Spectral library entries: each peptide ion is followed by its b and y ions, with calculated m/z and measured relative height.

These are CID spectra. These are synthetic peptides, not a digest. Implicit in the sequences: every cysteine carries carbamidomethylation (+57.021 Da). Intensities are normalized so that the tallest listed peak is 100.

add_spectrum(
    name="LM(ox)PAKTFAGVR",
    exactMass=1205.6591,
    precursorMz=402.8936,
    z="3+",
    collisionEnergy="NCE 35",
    mz_array=[876.465, 849.494, 805.428, 778.457, 658.359, 650.362, 557.312, 549.314, 547.295, 516.781, 473.777, 467.247, 438.736, 429.217, 425.251, 403.217, 402.246, 389.732, 358.180, 331.209, 329.683, 325.685, 279.159, 275.161, 274.187, 261.127, 201.627, 175.119, 166.108],
    intensity_array=[1, 1, 1, 1, 1, 1, 1, 1, 2, 1, 100, 1, 1, 1, 1, 1, 1, 2, 1, 1, 1, 1, 1, 1, 1, 11, 1, 1, 1],
    annotation=["b8", "y8", "b7", "y7", "b6", "y6", "b5", "y5", "y10^2", "b10^2", "y9^2", "b9^2", "b8^2", "b4", "y8^2", "b7^2", "y4", "y7^2", "b3", "y3", "b6^2", "y6^2", "b5^2", "y5^2", "y2", "b2", "y4^2", "y1", "y3^2"]
)

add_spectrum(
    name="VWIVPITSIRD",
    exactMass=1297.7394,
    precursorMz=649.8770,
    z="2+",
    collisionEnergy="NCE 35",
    mz_array=[1199.678, 1165.709, 1013.599, 1009.608, 900.515, 896.524, 809.492, 801.446, 708.444, 704.394, 600.343, 595.360, 591.310, 583.358, 507.303, 498.307, 490.262, 450.761, 403.230, 401.227, 399.239, 296.158, 290.146, 286.155],
    intensity_array=[1, 1, 29, 1, 22, 1, 2, 100, 2, 1, 3, 2, 4, 7, 1, 33, 3, 1, 2, 2, 37, 1, 1, 21],
    annotation=["y10", "b10", "y9", "b9", "y8", "b8", "b7", "y7", "b6", "y6", "y10^2", "b5", "y5", "b10^2", "y9^2", "b4", "y4", "y8^2", "y3", "y7^2", "b3", "y5^2", "y2", "b2"]
)

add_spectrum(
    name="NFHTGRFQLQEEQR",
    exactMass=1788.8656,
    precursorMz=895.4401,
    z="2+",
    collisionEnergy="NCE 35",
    mz_array=[1615.761, 1528.761, 1487.703, 1391.703, 1358.660, 1290.655, 1233.633, 1229.617, 1101.559, 1077.532, 988.475, 930.464, 860.416, 838.419, 808.384, 802.405, 764.884, 744.355, 713.348, 696.355, 689.321, 679.834, 645.831, 617.320, 615.312, 561.263, 557.247, 539.270, 500.225, 432.220, 430.712, 399.178, 303.178, 262.119],
    intensity_array=[26, 1, 100, 3, 62, 3, 2, 25, 22, 56, 24, 19, 24, 18, 13, 24, 36, 14, 25, 26, 15, 9, 9, 3, 5, 15, 2, 4, 9, 39, 1, 11, 66, 1],
    annotation=["b13", "y12", "b12", "y11", "b11", "y10", "y9", "b10", "b9", "y8", "b8", "y7", "b7", "y13^2", "b13^2", "y6", "y12^2", "b12^2", "b6", "y11^2", "y5", "b11^2", "y10^2", "y9^2", "b10^2", "y4", "b5", "y8^2", "b4", "y3", "b7^2", "b3", "y2", "b2"]
)

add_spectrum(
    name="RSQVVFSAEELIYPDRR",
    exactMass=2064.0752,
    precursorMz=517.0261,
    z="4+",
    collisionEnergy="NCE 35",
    mz_array=[1246.643, 1133.559, 932.531, 911.478, 875.473, 867.938, 847.449, 819.447, 810.425, 804.436, 797.915, 748.381, 717.404, 706.363, 680.367, 674.846, 636.999, 631.330, 623.825, 595.812, 570.336, 567.283, 565.302, 543.300, 532.279, 531.291, 502.762, 499.256, 471.267, 466.769, 450.233, 446.247, 438.240, 421.223, 410.227, 402.722, 397.544, 372.199, 359.206, 354.529, 353.685, 331.220, 311.515, 285.672, 272.154, 244.140, 236.137, 236.126, 223.627, 186.603, 175.119, 166.114],
    intensity_array=[1, 1, 1, 1, 1, 1, 1, 1, 1, 3, 6, 100, 2, 1, 3, 26, 1, 12, 1, 8, 15, 2, 1, 1, 5, 3, 3, 37, 27, 3, 4, 1, 1, 2, 3, 6, 1, 5, 6, 1, 2, 1, 1, 14, 2, 1, 2, 2, 1, 1, 1, 1],
    annotation=["b11", "b10", "y7", "y15^2", "b8", "b15^2", "y14^2", "y6", "b14^2", "b7", "y13^2", "y12^2", "b6", "y5", "b12^2", "y11^2", "y16^3", "y10^2", "b11^2", "y9^2", "b5", "b10^2", "y14^3", "y4", "y13^3", "y8^2", "b9^2", "y12^3", "b4", "y7^2", "y11^3", "y3", "b8^2", "y10^3", "y6^2", "b7^2", "y9^3", "b3", "b6^2", "y8^3", "y5^2", "y2", "y7^3", "b5^2", "y4^2", "b2", "b4^2", "y5^3", "y3^2", "b3^2", "y1", "y2^2"]
)

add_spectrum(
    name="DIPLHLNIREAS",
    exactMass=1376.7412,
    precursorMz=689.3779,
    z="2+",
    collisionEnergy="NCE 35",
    mz_array=[1272.706, 1262.722, 1201.669, 1149.637, 1072.626, 1052.585, 939.501, 916.525, 803.441, 802.442, 689.398, 689.358, 636.857, 631.864, 601.338, 575.322, 575.315, 536.817, 526.796, 470.254, 462.231, 439.255, 402.224, 345.203, 345.182, 326.171, 306.130, 229.118],
    intensity_array=[1, 1, 1, 8, 1, 4, 17, 3, 9, 21, 1, 1, 20, 58, 6, 100, 100, 2, 3, 30, 6, 1, 1, 1, 1, 2, 1, 1],
    annotation=["b11", "y11", "b10", "y10", "b9", "y9", "y8", "b8", "b7", "y7", "b6", "y6", "b11^2", "y11^2", "b10^2", "y10^2", "y5", "b9^2", "y9^2", "y8^2", "y4", "b4", "b7^2", "b6^2", "y6^2", "b3", "y3", "b2"]
)